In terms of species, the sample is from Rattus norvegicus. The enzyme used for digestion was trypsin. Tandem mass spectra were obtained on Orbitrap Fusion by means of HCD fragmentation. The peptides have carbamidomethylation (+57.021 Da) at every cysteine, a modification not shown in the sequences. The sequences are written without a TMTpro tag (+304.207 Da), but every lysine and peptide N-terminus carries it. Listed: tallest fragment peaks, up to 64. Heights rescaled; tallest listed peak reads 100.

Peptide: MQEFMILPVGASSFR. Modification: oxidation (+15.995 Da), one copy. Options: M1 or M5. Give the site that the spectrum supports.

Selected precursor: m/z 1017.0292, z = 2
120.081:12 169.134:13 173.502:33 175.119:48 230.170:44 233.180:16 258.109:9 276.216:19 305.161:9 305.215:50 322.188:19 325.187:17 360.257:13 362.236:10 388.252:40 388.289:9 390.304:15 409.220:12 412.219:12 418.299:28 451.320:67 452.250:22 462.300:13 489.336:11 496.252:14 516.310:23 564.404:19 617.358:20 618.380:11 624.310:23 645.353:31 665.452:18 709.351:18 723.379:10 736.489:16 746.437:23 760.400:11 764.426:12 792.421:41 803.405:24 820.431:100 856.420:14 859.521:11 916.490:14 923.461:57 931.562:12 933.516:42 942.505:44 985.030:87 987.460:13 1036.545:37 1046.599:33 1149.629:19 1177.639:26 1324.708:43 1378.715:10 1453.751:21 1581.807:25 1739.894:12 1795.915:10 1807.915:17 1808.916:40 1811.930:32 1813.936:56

The modification resides on M1; written in full, M(+15.99)QEFMILPVGASSFR. The signal assigned to y11 at 1177.639, y12 at 1324.708 and y14 at 1581.807 is compatible with M1 and not with M5.

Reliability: 0.99
Annotated peaks: 175.119 [y1], 322.188 [y2], 409.220 [y3], 496.252 [y4], 624.310 [y6], 723.379 [y7], 820.431 [y8], 933.516 [y9], 1046.599 [y10], 1177.639 [y11], 1324.708 [y12], 1453.751 [y13], 1581.807 [y14], 452.250 [b1], 709.351 [b3], 856.420 [b4], 987.460 [b5], 305.161 [y2-NH3], 803.405 [y8-NH3], 916.490 [y9-NH3], 516.310 [b2-CH4SO], 645.353 [b3-CH4SO], 792.421 [b4-CH4SO], 923.461 [b5-CH4SO], 1036.545 [b6-CH4SO], 1149.629 [b7-CH4SO], 985.030 [prec-CH4SO^2+], 325.187 [internal-PVGA], 412.219 [internal-PVGAS], 120.081 [F immonium], 305.215 [intact tag]